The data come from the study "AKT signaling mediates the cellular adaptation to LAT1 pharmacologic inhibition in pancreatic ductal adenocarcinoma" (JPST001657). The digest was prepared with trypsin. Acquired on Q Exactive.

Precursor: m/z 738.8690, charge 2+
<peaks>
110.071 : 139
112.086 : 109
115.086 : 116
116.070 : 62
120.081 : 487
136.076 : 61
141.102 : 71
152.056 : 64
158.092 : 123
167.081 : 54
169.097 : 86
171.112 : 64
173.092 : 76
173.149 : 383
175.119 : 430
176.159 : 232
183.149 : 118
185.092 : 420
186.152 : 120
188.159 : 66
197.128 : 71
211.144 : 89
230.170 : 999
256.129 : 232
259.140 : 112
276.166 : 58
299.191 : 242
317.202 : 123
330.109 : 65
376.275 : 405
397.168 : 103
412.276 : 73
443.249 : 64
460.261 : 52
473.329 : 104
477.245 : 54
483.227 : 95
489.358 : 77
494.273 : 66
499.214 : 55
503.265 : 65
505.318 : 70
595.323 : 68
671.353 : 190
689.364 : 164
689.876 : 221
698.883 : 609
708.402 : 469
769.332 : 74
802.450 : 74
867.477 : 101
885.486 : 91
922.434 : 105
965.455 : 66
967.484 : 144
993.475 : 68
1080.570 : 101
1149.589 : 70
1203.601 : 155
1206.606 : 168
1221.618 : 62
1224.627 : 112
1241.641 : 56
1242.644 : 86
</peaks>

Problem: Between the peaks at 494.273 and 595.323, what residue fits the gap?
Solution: Observed difference: 101.050. Matching residue: threonine (T). Residue mass: 101.048.

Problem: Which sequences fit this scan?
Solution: {"(tmt)-S(ph)LGSDLTFATR": "99%"}

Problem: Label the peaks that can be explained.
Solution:
230.170: whole tag
120.081: immonium F
708.402: y(6)
175.119: y(1)
689.876: parent-H3PO4^2
671.353: b(5)-H3PO4
967.484: y(9)
158.092: y(1)-NH3
259.140: y(2)-NH3
112.086: immonium R-NH3
397.168: b(1)
1080.570: y(10)
885.486: b(7)-H3PO4
769.332: b(5)
412.276: b(2)-H3PO4
595.323: y(5)
965.455: b(7)-H2O
494.273: y(4)
276.166: y(2)
477.245: y(4)-NH3

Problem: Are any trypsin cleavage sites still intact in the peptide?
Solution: No.

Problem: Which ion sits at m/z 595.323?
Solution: Identity of m/z 595.323: y(5) - the last 5 residues (TFATR), charge 1+.

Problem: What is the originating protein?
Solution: Beta-2-syntrophin (SNTB2, Q13425), residues 395 to 405.